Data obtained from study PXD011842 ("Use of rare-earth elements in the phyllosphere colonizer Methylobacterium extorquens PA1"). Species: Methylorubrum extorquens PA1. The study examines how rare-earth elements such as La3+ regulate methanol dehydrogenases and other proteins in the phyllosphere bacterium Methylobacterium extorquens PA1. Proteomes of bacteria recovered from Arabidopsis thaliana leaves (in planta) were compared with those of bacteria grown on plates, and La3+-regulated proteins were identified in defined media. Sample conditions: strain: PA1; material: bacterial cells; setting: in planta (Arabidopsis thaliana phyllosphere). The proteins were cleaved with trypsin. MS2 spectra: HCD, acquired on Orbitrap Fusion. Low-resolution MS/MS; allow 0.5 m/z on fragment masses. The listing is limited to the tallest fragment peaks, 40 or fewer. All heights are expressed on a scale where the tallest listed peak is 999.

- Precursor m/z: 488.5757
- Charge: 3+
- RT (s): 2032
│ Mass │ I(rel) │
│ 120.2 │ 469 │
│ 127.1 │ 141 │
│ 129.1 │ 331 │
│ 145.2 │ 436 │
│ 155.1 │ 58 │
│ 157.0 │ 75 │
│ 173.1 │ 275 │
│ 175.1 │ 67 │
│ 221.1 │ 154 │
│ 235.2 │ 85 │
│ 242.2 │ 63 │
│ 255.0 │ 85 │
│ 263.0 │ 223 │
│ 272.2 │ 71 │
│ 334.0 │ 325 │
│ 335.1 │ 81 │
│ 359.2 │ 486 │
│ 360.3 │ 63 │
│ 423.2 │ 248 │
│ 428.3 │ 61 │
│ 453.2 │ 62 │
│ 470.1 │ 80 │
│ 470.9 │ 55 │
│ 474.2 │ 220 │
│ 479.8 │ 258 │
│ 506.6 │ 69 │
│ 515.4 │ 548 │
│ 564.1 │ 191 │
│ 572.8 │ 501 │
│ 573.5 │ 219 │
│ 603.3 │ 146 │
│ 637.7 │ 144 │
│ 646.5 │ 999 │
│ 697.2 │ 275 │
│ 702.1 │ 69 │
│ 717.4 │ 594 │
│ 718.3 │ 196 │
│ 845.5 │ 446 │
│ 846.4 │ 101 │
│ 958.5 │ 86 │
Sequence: ATFDALKNEDSPR
P(correct): 0.99
Elemental formula: C62H98N18O23
Backbone bonds with an ion: 12 of 12
From protein: Small ribosomal subunit protein uS5 (rpsE, A9W4S3)
Species: Methylorubrum extorquens
Observed mass: 1462.705 Da
Stretches of unproven order: none
Peak identities: 646.5 is y11(2+); 717.4 is y6; 515.4 is y9(2+); 572.8 is y10(2+); 359.2 is y3; 120.2 is immonium F; 845.5 is y7; 145.2 is a2; 173.1 is b2; 697.2 is y12(2+); 479.8 is y8(2+); 423.2 is y7(2+); 474.2 is y4; 718.3 is y6 isotope; 603.3 is y5; 846.4 is y7 isotope; 958.5 is y8; 157.0 is y1-H2O; 272.2 is y2; 175.1 is y1; 360.3 is y3 isotope; 155.1 is b2-H2O